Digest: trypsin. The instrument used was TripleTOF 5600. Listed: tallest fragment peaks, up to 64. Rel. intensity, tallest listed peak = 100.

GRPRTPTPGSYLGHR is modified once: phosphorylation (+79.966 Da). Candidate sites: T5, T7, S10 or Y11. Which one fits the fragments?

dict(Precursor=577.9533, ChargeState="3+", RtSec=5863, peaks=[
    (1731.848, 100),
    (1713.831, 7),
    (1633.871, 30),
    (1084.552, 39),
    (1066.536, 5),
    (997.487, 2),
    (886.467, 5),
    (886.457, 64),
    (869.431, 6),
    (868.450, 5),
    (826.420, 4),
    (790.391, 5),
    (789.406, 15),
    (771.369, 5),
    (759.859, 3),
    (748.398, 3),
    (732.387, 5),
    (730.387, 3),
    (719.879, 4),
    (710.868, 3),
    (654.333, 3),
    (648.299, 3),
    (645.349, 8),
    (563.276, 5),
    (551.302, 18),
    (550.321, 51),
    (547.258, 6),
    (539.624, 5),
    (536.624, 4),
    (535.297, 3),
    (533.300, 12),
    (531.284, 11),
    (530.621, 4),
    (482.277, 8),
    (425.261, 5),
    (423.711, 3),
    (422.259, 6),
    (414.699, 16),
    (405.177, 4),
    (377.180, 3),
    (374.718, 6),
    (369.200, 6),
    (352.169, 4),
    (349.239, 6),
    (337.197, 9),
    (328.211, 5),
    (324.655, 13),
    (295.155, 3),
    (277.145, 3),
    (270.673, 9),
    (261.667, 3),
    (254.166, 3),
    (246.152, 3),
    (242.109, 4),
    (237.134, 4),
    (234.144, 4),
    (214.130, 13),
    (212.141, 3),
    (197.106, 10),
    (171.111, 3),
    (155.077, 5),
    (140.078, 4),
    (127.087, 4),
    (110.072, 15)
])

The modification sits at T5, so the peptide is GRPRT[+79.9663]PTPGSYLGHR. What is seen for b5++ at 324.655, b5+ at 648.299 and y10+ at 1084.552 fits T5 and does not fit T7. T5 accounts for y7+ at 789.406, y8+ at 886.457 and y10+ at 1084.552, which S10 cannot do. ion(s): y7+ at 789.406, y8+ at 886.457 and y10+ at 1084.552 | fits: T5 | does not fit: Y11.

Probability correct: 98%
Assignments: Imm-H at 110.07 | b2-NH3+ at 197.11 | b2+ at 214.13 | b4++ at 234.14 | y2-NH3+ at 295.16 | b5++ at 324.66 | y3-NH3+ at 352.17 | y3+ at 369.20 | b7-H3PO4++ at 374.72 | int PGSY at 405.18 | b7-H2O++ at 414.70 | b7++ at 423.71 | y4+ at 482.28 | b5-H3PO4+ at 550.32 | y5+ at 645.35 | b5+ at 648.30 | y13-H3PO4++ at 710.87 | b14-H3PO4++ at 730.39 | y6+ at 732.39 | y13++ at 759.86 | y7+ at 789.41 | y8-H2O+ at 868.45 | y8-NH3+ at 869.43 | y8+ at 886.46 | y10-H2O+ at 1066.54 | y10+ at 1084.55 | p+ at 1731.85